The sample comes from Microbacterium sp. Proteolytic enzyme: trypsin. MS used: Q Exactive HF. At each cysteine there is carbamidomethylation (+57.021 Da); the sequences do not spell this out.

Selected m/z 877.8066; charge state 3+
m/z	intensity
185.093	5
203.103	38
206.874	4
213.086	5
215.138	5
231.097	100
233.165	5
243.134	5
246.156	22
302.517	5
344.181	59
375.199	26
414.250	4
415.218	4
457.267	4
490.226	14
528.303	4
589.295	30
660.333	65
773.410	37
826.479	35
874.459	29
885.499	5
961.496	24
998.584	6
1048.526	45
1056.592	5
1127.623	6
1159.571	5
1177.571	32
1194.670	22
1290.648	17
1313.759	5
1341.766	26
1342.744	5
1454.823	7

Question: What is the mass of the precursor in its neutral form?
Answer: Evaluating 3 × (m/z − 1.00728) gives 2630.398 Da.

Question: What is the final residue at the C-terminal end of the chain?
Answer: Arginine, i.e. R.

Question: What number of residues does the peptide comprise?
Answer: It contains 25 residues.

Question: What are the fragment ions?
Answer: 246.156 = y2, 375.199 = y3, 490.226 = y4, 589.295 = y5, 660.333 = y6, 773.410 = y7, 874.459 = y8, 961.496 = y9, 1048.526 = y10, 1177.571 = y11, 1290.648 = y12, 231.097 = b2, 344.181 = b3, 457.267 = b4, 528.303 = b5, 826.479 = b8, 1341.766 = b13, 1454.823 = b14, 1159.571 = y11-H2O, 213.086 = b2-H2O, 203.103 = a2, 1313.759 = a13, 215.138 = internal-TL, 243.134 = internal-EL

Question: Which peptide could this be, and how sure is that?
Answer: {"TELLAAARPGTLFIESSTIAVDEAR": "high, 99%"}